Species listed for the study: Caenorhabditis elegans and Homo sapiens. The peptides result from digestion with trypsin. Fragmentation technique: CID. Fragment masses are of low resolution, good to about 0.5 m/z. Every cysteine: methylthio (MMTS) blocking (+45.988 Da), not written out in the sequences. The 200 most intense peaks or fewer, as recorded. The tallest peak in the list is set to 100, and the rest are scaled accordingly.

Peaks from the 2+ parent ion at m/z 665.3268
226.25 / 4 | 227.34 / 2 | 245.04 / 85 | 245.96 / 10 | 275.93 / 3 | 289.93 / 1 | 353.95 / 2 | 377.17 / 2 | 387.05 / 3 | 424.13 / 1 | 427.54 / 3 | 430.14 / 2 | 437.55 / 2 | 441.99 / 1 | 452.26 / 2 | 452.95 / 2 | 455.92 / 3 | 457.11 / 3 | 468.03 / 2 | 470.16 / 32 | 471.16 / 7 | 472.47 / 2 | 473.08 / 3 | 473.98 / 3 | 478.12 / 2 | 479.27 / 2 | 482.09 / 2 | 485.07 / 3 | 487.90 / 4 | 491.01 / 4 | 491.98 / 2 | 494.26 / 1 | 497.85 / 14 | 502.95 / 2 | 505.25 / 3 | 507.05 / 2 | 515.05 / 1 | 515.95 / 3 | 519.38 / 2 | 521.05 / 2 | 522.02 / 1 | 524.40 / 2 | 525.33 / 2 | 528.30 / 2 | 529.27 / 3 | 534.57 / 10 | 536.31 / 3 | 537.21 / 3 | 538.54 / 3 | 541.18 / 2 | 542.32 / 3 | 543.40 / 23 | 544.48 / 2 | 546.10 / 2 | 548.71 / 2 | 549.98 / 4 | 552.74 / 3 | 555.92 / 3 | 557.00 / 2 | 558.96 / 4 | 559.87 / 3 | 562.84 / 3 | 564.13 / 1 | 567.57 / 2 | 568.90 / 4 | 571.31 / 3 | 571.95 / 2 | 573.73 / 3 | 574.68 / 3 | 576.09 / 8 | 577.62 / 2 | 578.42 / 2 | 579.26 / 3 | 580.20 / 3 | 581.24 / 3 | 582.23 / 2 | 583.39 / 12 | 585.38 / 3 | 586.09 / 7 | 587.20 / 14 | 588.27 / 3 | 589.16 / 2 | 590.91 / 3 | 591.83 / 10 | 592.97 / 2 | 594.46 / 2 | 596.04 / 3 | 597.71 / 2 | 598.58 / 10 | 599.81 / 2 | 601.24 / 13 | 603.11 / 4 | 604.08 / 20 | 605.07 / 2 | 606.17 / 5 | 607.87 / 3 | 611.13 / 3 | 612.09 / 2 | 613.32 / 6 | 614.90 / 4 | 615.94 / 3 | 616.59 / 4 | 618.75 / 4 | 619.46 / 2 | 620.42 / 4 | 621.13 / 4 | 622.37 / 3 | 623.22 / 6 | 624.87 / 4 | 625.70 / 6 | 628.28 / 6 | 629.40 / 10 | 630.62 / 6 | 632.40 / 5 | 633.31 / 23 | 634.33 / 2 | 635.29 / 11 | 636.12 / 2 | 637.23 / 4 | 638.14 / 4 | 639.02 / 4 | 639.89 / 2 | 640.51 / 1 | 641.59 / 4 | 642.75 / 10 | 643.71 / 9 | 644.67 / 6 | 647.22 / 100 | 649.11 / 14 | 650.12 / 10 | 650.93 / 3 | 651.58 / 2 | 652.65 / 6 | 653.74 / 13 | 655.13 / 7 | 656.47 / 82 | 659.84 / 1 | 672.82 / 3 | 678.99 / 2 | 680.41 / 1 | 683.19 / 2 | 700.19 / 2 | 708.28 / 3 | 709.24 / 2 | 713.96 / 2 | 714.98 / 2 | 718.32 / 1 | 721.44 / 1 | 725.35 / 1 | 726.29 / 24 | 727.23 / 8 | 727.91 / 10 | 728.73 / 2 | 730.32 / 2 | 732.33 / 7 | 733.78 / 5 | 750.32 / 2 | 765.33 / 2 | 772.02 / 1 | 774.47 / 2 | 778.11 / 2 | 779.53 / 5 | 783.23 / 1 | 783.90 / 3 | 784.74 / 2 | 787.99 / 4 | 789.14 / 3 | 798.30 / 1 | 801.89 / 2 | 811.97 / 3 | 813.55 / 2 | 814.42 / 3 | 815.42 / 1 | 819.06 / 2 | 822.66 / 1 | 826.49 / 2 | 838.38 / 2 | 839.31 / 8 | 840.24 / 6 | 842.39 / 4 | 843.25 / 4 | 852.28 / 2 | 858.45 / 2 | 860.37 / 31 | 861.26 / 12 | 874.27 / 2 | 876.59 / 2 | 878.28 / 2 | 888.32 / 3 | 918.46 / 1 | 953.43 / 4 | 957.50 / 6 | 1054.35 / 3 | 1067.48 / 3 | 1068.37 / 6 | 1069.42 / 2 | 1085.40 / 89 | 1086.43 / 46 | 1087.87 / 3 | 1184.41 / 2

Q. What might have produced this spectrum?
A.
#1 AGM(+15.99)TNLKQPQPE, very high, 99%

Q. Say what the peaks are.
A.
- y2, 245.04
- b4, 377.17
- y4, 470.16
- y4 iso1, 471.16
- b5-18, 473.08
- b10^2, 543.40
- y5-18, 580.20
- b6-17, 587.20
- b6-17 iso1, 588.27
- b11^2, 591.83
- y10^2, 601.24
- b6, 604.08
- b6 iso1, 605.07
- precursor-18^2, 656.47
- y6-18, 708.28
- y6, 726.29
- y6 iso1, 727.23
- b7, 732.33
- b8-18, 842.39
- b8, 860.37
- b8 iso1, 861.26
- y8, 953.43
- b9, 957.50
- b10-18, 1067.48
- b10, 1085.40
- b10 iso1, 1086.43

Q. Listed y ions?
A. y2, y4, y6, y8 and y10.

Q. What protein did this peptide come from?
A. T-complex protein 1 subunit zeta (cct-6, P46550, Caenorhabditis elegans), residues 528 to 539.